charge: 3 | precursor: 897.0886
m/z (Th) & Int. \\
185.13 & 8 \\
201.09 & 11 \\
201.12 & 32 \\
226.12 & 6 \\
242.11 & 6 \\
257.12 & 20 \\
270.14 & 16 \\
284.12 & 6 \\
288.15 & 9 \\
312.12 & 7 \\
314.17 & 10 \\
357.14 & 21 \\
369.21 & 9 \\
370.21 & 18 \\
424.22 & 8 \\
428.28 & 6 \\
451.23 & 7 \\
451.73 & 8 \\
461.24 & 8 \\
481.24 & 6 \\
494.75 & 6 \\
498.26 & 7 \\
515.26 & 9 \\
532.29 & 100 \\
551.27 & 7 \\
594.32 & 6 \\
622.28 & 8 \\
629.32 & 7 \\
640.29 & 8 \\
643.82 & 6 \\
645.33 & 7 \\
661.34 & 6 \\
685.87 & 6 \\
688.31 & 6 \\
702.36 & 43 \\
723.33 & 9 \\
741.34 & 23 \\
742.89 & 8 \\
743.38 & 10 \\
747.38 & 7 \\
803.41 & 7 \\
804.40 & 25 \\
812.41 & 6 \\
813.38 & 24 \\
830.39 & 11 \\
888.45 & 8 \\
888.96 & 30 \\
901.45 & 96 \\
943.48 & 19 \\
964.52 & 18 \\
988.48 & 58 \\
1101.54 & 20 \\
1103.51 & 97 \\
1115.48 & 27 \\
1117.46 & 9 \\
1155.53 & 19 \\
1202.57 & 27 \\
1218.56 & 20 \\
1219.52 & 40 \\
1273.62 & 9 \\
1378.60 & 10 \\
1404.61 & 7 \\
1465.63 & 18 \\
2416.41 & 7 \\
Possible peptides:
1. TVSVEGDAPGSDLSTAVDSPGSQPPYR	very likely
PTMs: none
Elemental formula: C113H177N31O45
Theoretical neutral mass: 2688.2515 Da
Error: -2.8 ppm
Matched intensity: 56%
Cleavages seen: 12 of 26
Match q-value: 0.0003
Species: Mus musculus
Measured neutral mass: 2688.244 Da
Order not shown by the fragments: T1-V2, V4-D7, A8-D12, L13-T15, S22-Q23, P24-R27
Ion assignments:
201.12: b2
226.12: QP internal
242.11: PGS internal
270.14: b3-H2O
284.12: DAP internal
288.15: b3
357.14: PGSD internal
369.21: b4-H2O
451.23: y8(2+)
451.73: y8(2+) iso1
494.75: y9(2+)
498.26: b5-H2O
515.26: y4-NH3
532.29: y4
688.31: b7
741.34: b8-H2O
747.38: y6
804.40: y7
830.39: y25(3+)
901.45: y8
988.48: y9
1103.51: y10
1115.48: b12
1202.57: y11
1273.62: y12

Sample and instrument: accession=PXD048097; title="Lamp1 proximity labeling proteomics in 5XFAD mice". The material is from Mus musculus. Experimental condition: treatment: proximity labeling with Lamp1 bait. Cleaved with trypsin. Data were collected with HCD fragmentation on Q Exactive.